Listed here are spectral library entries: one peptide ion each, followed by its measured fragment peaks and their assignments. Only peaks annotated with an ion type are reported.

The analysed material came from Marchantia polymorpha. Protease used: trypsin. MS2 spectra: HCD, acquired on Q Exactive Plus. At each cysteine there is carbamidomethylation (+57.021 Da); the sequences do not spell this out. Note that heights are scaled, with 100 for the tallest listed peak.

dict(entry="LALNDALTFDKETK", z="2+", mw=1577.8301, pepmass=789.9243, mz=[1394.710, 1331.678, 1281.630, 1264.611, 1263.612, 1167.588, 1149.572, 1052.561, 981.524, 868.439, 850.422, 781.409, 780.917, 767.392, 733.381, 697.860, 689.350, 688.857, 641.319, 620.323, 598.318, 584.298, 581.293, 527.283, 510.256, 505.298, 482.265, 414.197, 412.255, 377.202, 359.194, 343.160, 301.114, 299.172, 298.211, 248.160, 230.077, 228.134, 215.139, 200.139, 185.128, 157.133, 147.113, 130.086, 129.102, 120.081, 102.055], abundance=[22, 13, 62, 10, 7, 48, 6, 54, 56, 86, 7, 19, 12, 34, 35, 77, 11, 8, 40, 17, 12, 6, 15, 19, 12, 37, 8, 26, 7, 12, 9, 23, 15, 7, 22, 40, 9, 22, 6, 6, 100, 42, 25, 14, 23, 9, 7], label=["y12", "b12", "y11", "y11-NH3", "y11-H2O", "y10", "y10-H2O", "y9", "y8", "y7", "y7-H2O", "precursor-NH3^2+", "precursor-H2O^2+", "y6", "y13^2+", "y12^2+", "y12-NH3^2+", "y12-H2O^2+", "y11^2+", "y5", "b6", "y10^2+", "b6-NH3", "b5", "b5-NH3", "y4", "y8-H2O^2+", "int. ALND", "b4", "y3", "y3-H2O", "int. LND", "int. NDA", "int. ALN", "b3", "y2", "int. ND", "int. LN", "int. LT", "int. LN-CO", "b2", "a2", "y1", "y1-NH3", "y1-H2O", "Imm-F", "Imm-E"])
Match confidence: high

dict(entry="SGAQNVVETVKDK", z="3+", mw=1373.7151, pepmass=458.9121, mz=[818.458, 719.391, 701.382, 615.834, 590.355, 571.807, 571.313, 540.241, 516.289, 489.305, 409.734, 390.235, 262.139, 216.098, 147.112, 145.060, 130.086, 129.102, 117.066, 102.055, 101.071], abundance=[76, 88, 22, 17, 36, 32, 24, 19, 15, 20, 13, 36, 28, 31, 35, 89, 20, 100, 37, 20, 51], label=["y7", "y6", "y6-H2O", "y11^2+", "y5", "y10-NH3^2+", "y10-H2O^2+", "b6-NH3", "y9^2+", "y4", "y7^2+", "y3", "y2", "b3", "y1", "b2", "y1-NH3", "y1-H2O", "a2", "Imm-E", "Imm-Q"])
Match confidence: high

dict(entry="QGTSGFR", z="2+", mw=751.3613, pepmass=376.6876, mz=[624.309, 567.287, 466.240, 448.227, 379.208, 367.682, 322.187, 303.652, 270.108, 186.088, 175.119, 169.060, 168.076, 158.092, 120.081, 112.087, 101.071], abundance=[18, 22, 46, 6, 61, 100, 12, 5, 7, 5, 43, 11, 17, 12, 12, 5, 11], label=["y6", "y5", "y4", "y4-H2O", "y3", "precursor-H2O^2+", "y2", "y6-H2O^2+", "b3-NH3", "b2", "y1", "b2-NH3", "b2-H2O", "a2", "Imm-F", "Imm-R-NH3", "a1"])
Match confidence: high

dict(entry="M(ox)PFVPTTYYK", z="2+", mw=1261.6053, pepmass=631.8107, mz=[1115.572, 1018.522, 935.420, 889.441, 871.457, 790.374, 772.384, 754.374, 675.330, 626.275, 622.804, 599.808, 574.281, 558.289, 491.231, 473.234, 427.233, 392.162, 386.696, 374.152, 344.196, 328.164, 310.178, 292.164, 247.143, 245.128, 245.095, 219.148, 217.131, 217.100, 199.107, 181.096, 147.112, 136.075, 130.086, 129.102, 120.081], abundance=[11, 15, 3, 6, 25, 2, 100, 5, 4, 4, 19, 45, 6, 7, 13, 8, 6, 23, 20, 7, 5, 12, 17, 3, 3, 9, 23, 6, 4, 10, 3, 25, 18, 42, 10, 12, 9], label=["y9", "y8", "b8-H2O", "b8-CH4SO", "y7", "b7", "y6", "y6-H2O", "y5", "int. PTTYY", "precursor-H2O^2+", "precursor-CH4SO^2+", "y4", "y9^2+", "b4", "y3", "b4-CH4SO", "b3", "y6^2+", "b3-H2O", "int. PFV", "b3-CH4SO", "y2", "y2-H2O", "int. FV", "int. PF", "b2", "int. FV-CO", "int. PF-CO", "a2", "int. PT", "b2-CH4SO", "y1", "Imm-Y", "y1-NH3", "y1-H2O", "Imm-F"])
Match confidence: high

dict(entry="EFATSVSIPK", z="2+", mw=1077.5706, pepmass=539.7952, mz=[802.465, 731.428, 630.382, 543.348, 444.281, 431.192, 392.730, 357.249, 330.142, 277.118, 274.138, 259.108, 249.123, 244.165, 226.154, 201.123, 189.087, 187.107, 173.092, 171.076, 169.097, 147.112, 145.097, 130.086, 129.102, 120.081, 102.055], abundance=[25, 23, 33, 12, 15, 11, 6, 5, 8, 16, 4, 12, 52, 100, 12, 4, 7, 7, 9, 8, 4, 15, 11, 10, 17, 47, 6], label=["y8", "y7", "y6", "y5", "y4", "b4-H2O", "y8-H2O^2+", "y3", "b3-H2O", "b2", "int. SVS", "b2-H2O", "a2", "y2", "y2-H2O", "int. SI", "int. TS", "int. SV", "int. AT", "int. TS-H2O", "int. SV-H2O", "y1", "int. AT-CO", "y1-NH3", "y1-H2O", "Imm-F", "a1"])
Match confidence: high